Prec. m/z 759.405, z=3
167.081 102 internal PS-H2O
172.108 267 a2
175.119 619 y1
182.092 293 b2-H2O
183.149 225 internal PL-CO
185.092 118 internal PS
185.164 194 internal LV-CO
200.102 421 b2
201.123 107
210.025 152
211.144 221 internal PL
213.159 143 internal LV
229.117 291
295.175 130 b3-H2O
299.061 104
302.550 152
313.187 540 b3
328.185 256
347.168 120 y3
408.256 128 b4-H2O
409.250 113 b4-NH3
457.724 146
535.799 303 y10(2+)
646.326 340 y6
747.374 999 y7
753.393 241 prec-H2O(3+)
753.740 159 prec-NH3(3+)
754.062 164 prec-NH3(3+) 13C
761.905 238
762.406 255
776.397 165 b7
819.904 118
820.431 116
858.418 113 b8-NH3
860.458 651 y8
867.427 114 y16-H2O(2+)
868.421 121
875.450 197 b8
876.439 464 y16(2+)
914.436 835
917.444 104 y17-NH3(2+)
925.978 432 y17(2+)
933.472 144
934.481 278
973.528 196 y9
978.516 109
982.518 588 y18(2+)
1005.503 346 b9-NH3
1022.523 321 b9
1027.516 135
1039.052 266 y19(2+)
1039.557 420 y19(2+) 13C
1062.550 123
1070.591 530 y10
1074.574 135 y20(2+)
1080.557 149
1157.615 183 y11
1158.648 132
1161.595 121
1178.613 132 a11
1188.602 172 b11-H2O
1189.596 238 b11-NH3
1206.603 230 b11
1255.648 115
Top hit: QAILVNDVFPSPLITGNKGDR, carrying a sodium ion in place of a proton (+21.982 Da) at an undetermined site, 90%
Neutral mass: 2275.193 Da

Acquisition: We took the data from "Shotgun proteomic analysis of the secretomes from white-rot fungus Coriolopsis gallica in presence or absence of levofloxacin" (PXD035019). Sample from Coriolopsis gallica. The study tests whether the white-rot fungus Coriolopsis gallica degrades the fluoroquinolone antibiotic levofloxacin and which secreted enzymes may be involved. Secretomes of liquid cultures grown with or without levofloxacin (biological triplicates) were compared by shotgun proteomics. Digest: trypsin. Instrument of acquisition: Q Exactive HF.